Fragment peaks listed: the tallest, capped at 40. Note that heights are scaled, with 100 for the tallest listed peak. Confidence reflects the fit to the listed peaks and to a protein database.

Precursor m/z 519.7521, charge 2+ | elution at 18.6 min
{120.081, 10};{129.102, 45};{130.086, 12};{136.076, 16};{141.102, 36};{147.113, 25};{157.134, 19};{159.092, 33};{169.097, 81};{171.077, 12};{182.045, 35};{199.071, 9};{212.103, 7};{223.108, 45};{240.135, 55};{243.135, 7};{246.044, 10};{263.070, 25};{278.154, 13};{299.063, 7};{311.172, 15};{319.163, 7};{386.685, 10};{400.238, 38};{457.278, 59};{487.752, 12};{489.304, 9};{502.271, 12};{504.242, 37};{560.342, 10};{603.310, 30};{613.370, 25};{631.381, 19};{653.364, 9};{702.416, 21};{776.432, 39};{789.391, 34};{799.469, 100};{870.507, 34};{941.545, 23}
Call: DM(ox)YGVPNVK
Probability: 0.99
Modified residues: oxidation on M2; Chemical formula: C45H71N11O15S; Monoisotopic mass: 1037.4852 Da; Precursor mass error: +4.3 ppm; Explained intensity: 25%; Organism: Methanococcus maripaludis; Observed mass: 1037.490 Da; Order not shown by the fragments: D1-M2, G4-V5, P6-V8
Explained peaks: y1 at 147.113; y4 at 457.278; y6 at 613.370; y7 at 776.432; b2 at 263.070; y1-H2O at 129.102; y1-NH3 at 130.086; b2-CH4SO at 199.071; prec-CH4SO++ at 487.752; imm. Y at 136.076

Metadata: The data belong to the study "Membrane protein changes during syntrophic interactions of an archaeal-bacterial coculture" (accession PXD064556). The study's record names Nitratidesulfovibrio vulgaris str. Hildenborough and Methanococcus maripaludis S2. The sample: treatment: monoculture; material: whole cells; medium: CCMA medium, anaerobic, 37 °C; time: stationary phase. The digesting enzyme was trypsin. These are HCD spectra acquired on Orbitrap Exploris 480.